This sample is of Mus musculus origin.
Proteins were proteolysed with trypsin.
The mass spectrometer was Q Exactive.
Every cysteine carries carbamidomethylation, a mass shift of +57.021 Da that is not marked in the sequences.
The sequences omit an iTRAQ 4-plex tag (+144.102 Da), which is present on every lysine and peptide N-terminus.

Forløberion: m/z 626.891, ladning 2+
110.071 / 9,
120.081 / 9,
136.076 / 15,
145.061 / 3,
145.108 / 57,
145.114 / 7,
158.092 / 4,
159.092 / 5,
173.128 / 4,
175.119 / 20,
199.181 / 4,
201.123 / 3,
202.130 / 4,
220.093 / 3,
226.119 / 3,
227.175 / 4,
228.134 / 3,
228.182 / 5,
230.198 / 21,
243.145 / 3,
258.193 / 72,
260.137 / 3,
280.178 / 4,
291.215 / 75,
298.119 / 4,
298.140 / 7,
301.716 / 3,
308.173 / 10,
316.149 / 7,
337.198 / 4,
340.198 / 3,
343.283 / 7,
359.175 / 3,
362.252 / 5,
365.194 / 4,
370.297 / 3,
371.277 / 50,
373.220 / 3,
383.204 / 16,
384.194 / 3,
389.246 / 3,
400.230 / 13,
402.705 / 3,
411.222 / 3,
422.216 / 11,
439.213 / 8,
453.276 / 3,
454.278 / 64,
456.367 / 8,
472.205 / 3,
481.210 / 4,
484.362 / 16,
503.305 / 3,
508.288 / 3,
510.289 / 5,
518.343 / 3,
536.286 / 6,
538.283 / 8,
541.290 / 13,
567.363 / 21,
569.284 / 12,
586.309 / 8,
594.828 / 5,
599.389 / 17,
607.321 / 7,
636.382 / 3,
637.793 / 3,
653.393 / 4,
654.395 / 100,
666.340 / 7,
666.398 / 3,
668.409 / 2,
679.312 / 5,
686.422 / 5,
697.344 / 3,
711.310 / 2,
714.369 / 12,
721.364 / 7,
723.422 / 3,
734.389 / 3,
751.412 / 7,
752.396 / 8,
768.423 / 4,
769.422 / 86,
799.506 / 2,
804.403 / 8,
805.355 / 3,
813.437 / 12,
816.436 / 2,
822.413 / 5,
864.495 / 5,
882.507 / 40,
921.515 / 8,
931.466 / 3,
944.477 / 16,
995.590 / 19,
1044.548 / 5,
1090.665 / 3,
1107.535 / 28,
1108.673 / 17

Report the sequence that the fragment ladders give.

The neutral mass calculated from the precursor m/z 626.891 and charge 2+ is 1251.767 Da.

Series: y; read from: C-terminus; start: water plus a proton (19.018):
y1 291.215: +272.197 = K(+144.10)
y2 454.278: +163.063 = Y
y3 567.363: +113.085 = L/I
y4 654.395: +87.032 = S
y5 769.422: +115.027 = D
y6 882.507: +113.085 = L/I
y7 995.590: +113.083 = L/I
Delta (MH+ - last y): 257.18 = L/I with the terminal +144.10

b ladder (N-terminus first), start = proton (1.007):
b1 258.193: +257.186 = L/I with the terminal +144.10
b2 371.277: +113.084 = L/I
b3 484.362: +113.085 = L/I
b4 599.389: +115.027 = D
b5 686.422: +87.033 = S
b6 799.506: +113.084 = L/I
From the last b ion to the whole peptide (MH+ - H2O): 435.26 = a gap, perhaps K(+144.10) + Y

The matched peptide reads ILIDSIYK and has a calculated mass of 1251.768 Da. The steps do not tell L from I, so the letters chosen there are not shown by the ladders.

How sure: secure
Peak labels: {"y1": 291.22, "y2": 454.28, "y3": 567.36, "y4": 654.40, "y5": 769.42, "y6": 882.51, "y7": 995.59, "b1": 258.19, "b2": 371.28, "b3": 484.36, "b4": 599.39, "b5": 686.42, "b6": 799.51, "y4-H2O": 636.38, "y5-H2O": 751.41, "y5-NH3": 752.40, "y6-H2O": 864.50, "b5-H2O": 668.41, "a1": 230.20, "a2": 343.28, "a3": 456.37, "internal-SI-CO": 173.13, "internal-LI-CO": 199.18, "internal-SI": 201.12, "internal-LI": 227.18, "internal-IDS-H2O": 298.14, "internal-IDS": 316.15, "imm. Y": 136.08, "cleaved tag": 145.11}